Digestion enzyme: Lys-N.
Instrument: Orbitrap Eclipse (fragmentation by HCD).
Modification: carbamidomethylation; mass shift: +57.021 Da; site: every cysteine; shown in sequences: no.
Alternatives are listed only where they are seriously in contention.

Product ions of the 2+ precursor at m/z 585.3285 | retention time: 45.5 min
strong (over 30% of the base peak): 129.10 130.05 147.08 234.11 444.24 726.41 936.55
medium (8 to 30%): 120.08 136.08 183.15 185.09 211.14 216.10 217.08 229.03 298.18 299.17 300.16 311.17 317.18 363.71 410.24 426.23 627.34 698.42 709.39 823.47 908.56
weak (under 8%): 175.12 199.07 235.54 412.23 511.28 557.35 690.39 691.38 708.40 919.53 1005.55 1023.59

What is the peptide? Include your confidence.
KSTPVNVPISQ (0.99)

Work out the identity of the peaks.
130.05 = y1-NH3, 147.08 = y1, 183.15 = internal PI-CO, 211.14 = internal PI, 216.10 = y2-H2O, 217.08 = y2-NH3, 234.11 = y2, 298.18 = internal TPV, 299.17 = b3-H2O, 300.16 = b3-NH3, 311.17 = internal PVN, 317.18 = b3, 363.71 = b7²⁺, 410.24 = internal PVNV, 426.23 = y4-H2O, 444.24 = y4, 627.34 = b6, 698.42 = a7, 708.40 = b7-H2O, 709.39 = b7-NH3, 726.41 = b7, 823.47 = b8, 908.56 = a9, 936.55 = b9, 1023.59 = b10

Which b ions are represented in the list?
b3, b6, b7, b8, b9 and b10.